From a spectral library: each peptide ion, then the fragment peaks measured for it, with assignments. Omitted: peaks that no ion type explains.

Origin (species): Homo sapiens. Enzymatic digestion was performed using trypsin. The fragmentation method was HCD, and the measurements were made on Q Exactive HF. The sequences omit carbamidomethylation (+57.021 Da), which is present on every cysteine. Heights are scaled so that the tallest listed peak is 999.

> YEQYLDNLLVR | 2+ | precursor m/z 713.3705
136.075 999 immonium Y
175.118 287 y1
258.108 88 internal EQ
265.117 497 a2
274.186 81 y2
293.113 281 b2
387.271 136 y3
421.172 262 b3
500.354 68 y4
558.314 109 y9-H2O 2+
558.812 117 y9-H2O 2+ isotope
614.398 242 y5
729.423 501 y6
842.509 522 y7
1005.571 586 y8
1116.607 134 y9-NH3
1133.623 252 y9
Confidence: almost certain, 99%

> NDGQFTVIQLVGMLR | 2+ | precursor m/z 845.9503
120.081 227 immonium F
175.119 209 y1
186.087 116 internal GQ
202.082 206 a2
230.076 713 b2
287.098 188 b3
301.113 150 internal DGQ
333.156 103 internal GQF
387.158 103 a4
415.157 362 b4
476.265 490 y4
575.333 256 y5
688.418 244 y6
816.472 616 y7
929.557 962 y8
1028.624 699 y9
1129.672 999 y10
1276.743 989 y11
Confidence: almost certain, 99%